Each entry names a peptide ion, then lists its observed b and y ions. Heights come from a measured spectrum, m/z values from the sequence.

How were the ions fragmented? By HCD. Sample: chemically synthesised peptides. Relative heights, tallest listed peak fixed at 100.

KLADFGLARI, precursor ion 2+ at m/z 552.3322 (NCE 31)
	242.186  7 b2
	288.203  2 y2
	313.223  4 b3
	359.240  2 y3
	428.250  8 b4
	472.324  1 y4
	486.785  3 b9++
	529.346  18 y5
	575.319  2 b5
	676.414  46 y6
	745.424  2 b7
	791.441  23 y7
	862.478  100 y8
	975.562  52 y9

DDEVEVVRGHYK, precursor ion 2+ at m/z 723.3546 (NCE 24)
	147.113  15 y1
	231.061  11 b2
	310.176  46 y2
	360.104  43 b3
	429.751  3 y7++
	447.235  3 y3
	459.172  18 b4
	494.272  11 y8++
	504.257  11 y4
	543.806  38 y9++
	568.770  36 b10++
	588.215  19 b5
	608.328  100 y10++
	650.302  77 b11++
	660.358  22 y5
	665.841  77 y11++
	687.283  21 b6
	759.426  23 y6
	858.494  25 y7
	942.453  12 b8
	987.537  46 y8
	1086.605  10 y9
	1136.533  43 b10
	1299.596  13 b11

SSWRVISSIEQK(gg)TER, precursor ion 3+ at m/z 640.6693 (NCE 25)
	175.071  7 b2
	175.119  17 y1
	304.162  13 y2
	365.206  6 b6++
	388.206  12 y5++
	405.209  45 y3
	452.238  11 b8++
	452.728  16 y6++
	508.780  6 b9++
	509.270  18 y7++
	552.786  8 y8++
	573.301  9 b10++
	596.302  19 y9++
	616.320  16 b5
	647.347  44 y4
	729.404  24 b6
	758.399  21 b12++
	775.406  67 y5
	816.436  22 b7
	873.468  14 y13++
	903.468  64 b8
	904.448  100 y6
	1016.552  51 b9
	1017.532  22 y7
	1145.595  19 b10
	1191.596  8 y9
	1273.654  9 b11

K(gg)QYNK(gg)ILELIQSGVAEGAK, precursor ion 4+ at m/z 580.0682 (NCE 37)
	147.113  20 y1
	218.150  7 y2
	275.171  46 y3
	371.204  19 b2
	404.214  24 y4
	445.728  8 b5++
	475.251  78 y5
	480.261  6 y10++
	502.270  11 b6++
	534.267  12 b3
	536.803  7 y11++
	558.812  11 b7++
	574.320  22 y6
	601.325  7 y12++
	623.333  27 b8++
	631.341  39 y7
	648.310  11 b4
	657.867  9 y13++
	679.875  17 b9++
	718.373  100 y8
	800.446  9 b11++
	846.432  33 y9
	890.448  19 b5
	959.516  7 y10
	1003.532  21 b6
	1116.616  9 b7
	1245.659  6 b8

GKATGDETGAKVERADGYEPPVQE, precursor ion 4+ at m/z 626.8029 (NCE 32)
	148.060  27 y1
	186.124  19 b2
	257.161  5 b3
	276.119  19 y2
	358.208  2 b4
	472.240  2 y4
	529.597  5 b16+++
	530.257  2 b6
	548.604  2 b17+++
	558.288  2 b12++
	569.293  3 y5
	602.959  18 b18+++
	622.810  1 b13++
	645.973  100 b19+++
	659.299  4 b7
	678.324  82 b20+++
	710.675  7 b21+++
	736.379  2 b15++
	743.698  2 b22+++
	793.892  9 b16++
	822.403  3 b17++
	888.406  3 b10
	903.935  5 b18++
	968.456  39 b19++
	1016.982  4 b20++
	1115.043  1 b22++
	1115.569  2 b12

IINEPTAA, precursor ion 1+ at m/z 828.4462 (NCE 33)
	161.092  4 y2
	227.175  24 b2
	262.140  11 y3
	341.218  37 b3
	359.193  100 y4
	470.261  14 b4
	488.235  4 y5
	567.314  1 b5
	602.278  2 y6
	668.361  2 b6
	739.398  3 b7

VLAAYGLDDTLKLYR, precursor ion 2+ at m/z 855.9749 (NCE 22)
	175.119  14 y1
	213.160  22 b2
	284.197  27 b3
	338.182  12 y2
	355.234  27 b4
	451.266  13 y3
	518.297  21 b5
	575.319  10 b6
	579.361  11 y4
	597.330  12 y10++
	678.862  28 y11++
	688.403  10 b7
	714.380  48 y12++
	749.899  100 y13++
	793.493  14 y6
	803.430  16 b8
	806.441  15 y14++
	908.520  20 y7
	918.457  10 b9
	1023.547  36 y8
	1136.631  12 y9
	1193.652  74 y10
	1260.683  5 b12
	1356.716  38 y11
	1373.767  5 b13
	1427.753  12 y12
	1498.790  12 y13
	1536.831  8 b14

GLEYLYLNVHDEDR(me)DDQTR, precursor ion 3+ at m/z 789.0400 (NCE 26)
	171.113  17 b2
	300.155  16 b3
	463.219  12 b4
	524.736  2 y8++
	576.303  7 b5
	582.250  3 y9++
	650.779  8 y10++
	700.313  5 y11++
	739.366  4 b6
	757.335  35 y12++
	813.877  43 y13++
	895.409  100 y14++
	951.951  54 y15++
	1033.482  42 y16++
	1098.004  29 y17++

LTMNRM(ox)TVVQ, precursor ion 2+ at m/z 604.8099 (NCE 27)
	147.076  100 y1
	215.139  13 b2
	246.145  78 y2
	345.213  2 y3
	432.707  14 b7++
	460.222  4 b4
	482.241  20 b8++
	497.744  5 y8++
	531.775  10 b9++
	548.268  6 y9++
	616.324  3 b5
	763.359  4 b6
	863.440  11 y7
	864.407  18 b7
	963.475  92 b8
	994.481  21 y8
	1062.543  83 b9
	1095.529  31 y9

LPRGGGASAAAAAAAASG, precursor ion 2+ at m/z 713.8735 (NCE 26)
	163.071  8 y2
	211.144  1 b2
	234.108  4 y3
	305.146  4 y4
	376.183  5 y5
	384.212  2 b9++
	419.730  9 b10++
	447.220  4 y6
	455.249  30 b11++
	490.767  60 b12++
	518.257  2 y7
	526.286  91 b13++
	561.804  100 b14++
	597.323  55 b15++
	609.347  2 b7
	632.841  20 b16++
	657.331  3 y17++
	676.357  9 b17++
	767.416  4 b9
	818.400  2 y11
	838.453  9 b10
	909.490  10 b11
	980.527  13 b12
	1051.564  14 b13
	1122.601  14 b14
	1193.639  7 b15
	1264.676  2 b16